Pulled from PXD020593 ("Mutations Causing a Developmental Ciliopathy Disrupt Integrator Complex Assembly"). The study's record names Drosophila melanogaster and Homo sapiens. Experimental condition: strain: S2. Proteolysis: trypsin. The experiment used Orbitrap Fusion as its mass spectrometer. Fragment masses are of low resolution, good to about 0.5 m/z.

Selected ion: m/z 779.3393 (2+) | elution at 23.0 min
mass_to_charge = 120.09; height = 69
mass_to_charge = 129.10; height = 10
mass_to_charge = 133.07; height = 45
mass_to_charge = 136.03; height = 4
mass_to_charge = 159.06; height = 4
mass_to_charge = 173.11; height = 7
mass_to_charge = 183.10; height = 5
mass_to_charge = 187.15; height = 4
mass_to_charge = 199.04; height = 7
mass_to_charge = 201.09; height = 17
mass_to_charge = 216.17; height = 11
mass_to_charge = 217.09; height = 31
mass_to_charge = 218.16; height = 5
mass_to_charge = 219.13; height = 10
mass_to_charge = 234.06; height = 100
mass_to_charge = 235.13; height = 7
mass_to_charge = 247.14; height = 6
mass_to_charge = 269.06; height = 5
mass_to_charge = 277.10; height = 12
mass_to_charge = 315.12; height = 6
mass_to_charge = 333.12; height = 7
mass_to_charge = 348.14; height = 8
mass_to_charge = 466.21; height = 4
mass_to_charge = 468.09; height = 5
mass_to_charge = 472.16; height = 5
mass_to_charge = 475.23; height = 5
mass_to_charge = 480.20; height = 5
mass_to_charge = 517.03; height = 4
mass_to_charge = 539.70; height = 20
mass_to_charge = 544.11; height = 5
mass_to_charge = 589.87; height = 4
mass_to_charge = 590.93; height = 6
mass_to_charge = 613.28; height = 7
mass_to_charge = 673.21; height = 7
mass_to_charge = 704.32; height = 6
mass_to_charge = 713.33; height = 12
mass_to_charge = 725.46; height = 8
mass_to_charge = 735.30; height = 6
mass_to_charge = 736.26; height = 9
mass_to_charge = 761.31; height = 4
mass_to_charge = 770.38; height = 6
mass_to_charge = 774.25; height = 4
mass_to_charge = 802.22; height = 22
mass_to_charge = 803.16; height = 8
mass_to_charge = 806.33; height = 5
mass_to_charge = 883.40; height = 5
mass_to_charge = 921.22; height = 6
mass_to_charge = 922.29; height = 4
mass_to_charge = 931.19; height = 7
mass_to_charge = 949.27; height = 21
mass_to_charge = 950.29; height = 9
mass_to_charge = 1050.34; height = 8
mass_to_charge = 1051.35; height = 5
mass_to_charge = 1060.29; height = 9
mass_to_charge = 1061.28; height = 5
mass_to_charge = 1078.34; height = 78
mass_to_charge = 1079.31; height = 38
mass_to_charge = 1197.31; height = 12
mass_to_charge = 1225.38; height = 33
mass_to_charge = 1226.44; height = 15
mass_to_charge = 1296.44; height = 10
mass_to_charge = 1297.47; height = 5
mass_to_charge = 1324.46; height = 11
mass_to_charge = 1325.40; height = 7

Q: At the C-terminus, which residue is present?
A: Asparagine, symbol N.

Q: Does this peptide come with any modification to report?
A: No modifications to list.

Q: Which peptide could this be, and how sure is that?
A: EREEEEFEFVTN
Certainty: 0.99

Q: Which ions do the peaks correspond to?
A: y2 234.06 | b8 1078.34 | imm(F) 120.09 | y1 133.07 | b8 M+1 1079.31 | b9 1225.38 | y2-NH3 217.09 | b6 802.22 | b7 949.27 | b8++ 539.70 | b9 M+1 1226.44 | b11++ 713.33 | b10 1324.46 | a10 1296.44 | b8-H2O 1060.29 | b7 M+1 950.29 | a8 1050.34 | b6 M+1 803.16 | b7-H2O 931.19 | b5 673.21 | y3 333.12 | b10 M+1 1325.40 | y3-H2O 315.12 | precursor-H2O++ 770.38 | y4 480.20 | b4 544.11 | b2-NH3 269.06 | a6 774.25